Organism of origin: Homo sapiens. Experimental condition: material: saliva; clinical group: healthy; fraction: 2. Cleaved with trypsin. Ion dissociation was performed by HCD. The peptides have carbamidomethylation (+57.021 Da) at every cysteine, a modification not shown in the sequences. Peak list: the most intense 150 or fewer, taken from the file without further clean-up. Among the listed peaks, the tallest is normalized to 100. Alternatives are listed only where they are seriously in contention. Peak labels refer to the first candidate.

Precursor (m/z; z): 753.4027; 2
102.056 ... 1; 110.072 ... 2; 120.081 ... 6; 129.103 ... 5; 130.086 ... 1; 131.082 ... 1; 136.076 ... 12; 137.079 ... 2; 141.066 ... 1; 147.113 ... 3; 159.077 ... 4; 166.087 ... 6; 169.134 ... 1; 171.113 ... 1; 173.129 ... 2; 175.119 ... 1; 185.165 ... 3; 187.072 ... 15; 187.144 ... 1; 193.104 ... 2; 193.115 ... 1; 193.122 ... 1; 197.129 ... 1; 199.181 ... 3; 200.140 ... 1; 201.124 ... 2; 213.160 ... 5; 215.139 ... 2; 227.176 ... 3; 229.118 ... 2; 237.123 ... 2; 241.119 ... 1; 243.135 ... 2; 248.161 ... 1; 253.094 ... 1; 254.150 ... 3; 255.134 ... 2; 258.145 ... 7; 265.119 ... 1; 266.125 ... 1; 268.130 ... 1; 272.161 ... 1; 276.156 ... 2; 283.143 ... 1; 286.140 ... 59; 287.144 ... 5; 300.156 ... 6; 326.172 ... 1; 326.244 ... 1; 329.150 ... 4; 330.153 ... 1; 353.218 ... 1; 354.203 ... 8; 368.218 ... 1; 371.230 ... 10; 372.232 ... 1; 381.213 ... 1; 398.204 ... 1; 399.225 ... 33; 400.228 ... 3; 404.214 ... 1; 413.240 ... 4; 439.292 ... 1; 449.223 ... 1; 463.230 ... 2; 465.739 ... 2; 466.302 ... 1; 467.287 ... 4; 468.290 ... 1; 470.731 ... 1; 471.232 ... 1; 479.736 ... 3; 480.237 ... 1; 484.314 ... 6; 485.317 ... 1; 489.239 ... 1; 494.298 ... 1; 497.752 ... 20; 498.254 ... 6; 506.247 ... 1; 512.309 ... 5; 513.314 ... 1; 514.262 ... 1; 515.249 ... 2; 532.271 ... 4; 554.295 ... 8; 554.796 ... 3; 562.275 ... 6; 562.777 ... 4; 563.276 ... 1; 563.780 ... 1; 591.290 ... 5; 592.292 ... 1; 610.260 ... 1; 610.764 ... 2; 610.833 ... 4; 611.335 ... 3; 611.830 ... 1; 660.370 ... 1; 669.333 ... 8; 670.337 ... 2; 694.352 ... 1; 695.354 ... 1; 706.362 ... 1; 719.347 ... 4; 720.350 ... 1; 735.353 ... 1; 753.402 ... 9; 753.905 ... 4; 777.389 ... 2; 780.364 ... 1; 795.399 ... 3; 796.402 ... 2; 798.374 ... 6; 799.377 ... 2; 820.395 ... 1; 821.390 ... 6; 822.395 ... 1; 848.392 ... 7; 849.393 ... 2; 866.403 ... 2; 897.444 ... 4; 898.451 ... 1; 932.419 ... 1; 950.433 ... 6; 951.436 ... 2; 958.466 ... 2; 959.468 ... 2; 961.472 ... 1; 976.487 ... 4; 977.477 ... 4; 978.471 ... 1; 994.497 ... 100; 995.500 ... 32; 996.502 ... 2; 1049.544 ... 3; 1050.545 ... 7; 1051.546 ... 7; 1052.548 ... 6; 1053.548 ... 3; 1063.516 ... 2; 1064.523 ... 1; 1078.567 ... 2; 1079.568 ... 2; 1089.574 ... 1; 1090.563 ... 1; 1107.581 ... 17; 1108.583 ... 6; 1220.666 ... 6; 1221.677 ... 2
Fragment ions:
m/z 102.056: immonium E
m/z 110.072: immonium H
m/z 129.103: y1-H2O
m/z 130.086: y1-NH3
m/z 147.113: y1
m/z 159.077: a2
m/z 169.134: int PV-CO
m/z 185.165: int VL-CO
m/z 187.072: b2
m/z 197.129: int PV
m/z 199.181: int LL-CO
m/z 201.124: int EV-CO
m/z 213.160: int VL
m/z 227.176: int LL
m/z 229.118: int EV
m/z 258.145: a3
m/z 266.125: int HQ
m/z 268.130: b3-H2O
m/z 276.156: y2
m/z 286.140: b3
m/z 287.144: b3 13C
m/z 326.172: int PVE
m/z 326.244: int VLL
m/z 371.230: a4
m/z 372.232: a4 13C
m/z 381.213: b4-H2O
m/z 399.225: b4
m/z 400.228: b4 13C
m/z 404.214: y3
m/z 449.223: y7(2+)
m/z 463.230: int PVEH
m/z 484.314: a5
m/z 485.317: a5 13C
m/z 489.239: y8-NH3(2+)
m/z 494.298: b5-H2O
m/z 497.752: y8(2+)
m/z 498.254: y8(2+) 13C
m/z 512.309: b5
m/z 513.314: b5 13C
m/z 514.262: y4-H2O
m/z 515.249: y4-NH3
m/z 532.271: y4
m/z 554.295: y9(2+)
m/z 554.796: y9(2+) 13C
m/z 591.290: int PVEHQ
m/z 592.292: int PVEHQ 13C
m/z 610.833: y10(2+)
m/z 611.335: y10(2+) 13C
m/z 660.370: y11(2+)
m/z 669.333: y5
m/z 670.337: y5 13C
m/z 719.347: int PVEHQQ
m/z 720.350: int PVEHQQ 13C
m/z 753.402: p(2+)
m/z 753.905: p(2+) 13C
m/z 780.364: y6-H2O
m/z 798.374: y6
m/z 799.377: y6 13C
m/z 897.444: y7
m/z 898.451: y7 13C
m/z 976.487: y8-H2O
m/z 977.477: y8-NH3
m/z 978.471: y8-NH3 13C
m/z 994.497: y8
m/z 995.500: y8 13C
m/z 996.502: y8 13C2
m/z 1089.574: y9-H2O
m/z 1090.563: y9-NH3
m/z 1107.581: y9
m/z 1108.583: y9 13C
m/z 1220.666: y10
m/z 1221.677: y10 13C
Proposed sequence: GEVLLPVEHQQQ[Deamidated]K
Confidence in the match: 0.95
Calculated mass: 1504.7886 Da
Intensity explained: 71%
Protein match: Involucrin (IVL, P07476)
Residues: 563-575
Species: Homo sapiens
Precursor neutral mass: 1504.791 Da
Order not fixed by the main ion series: G1-E2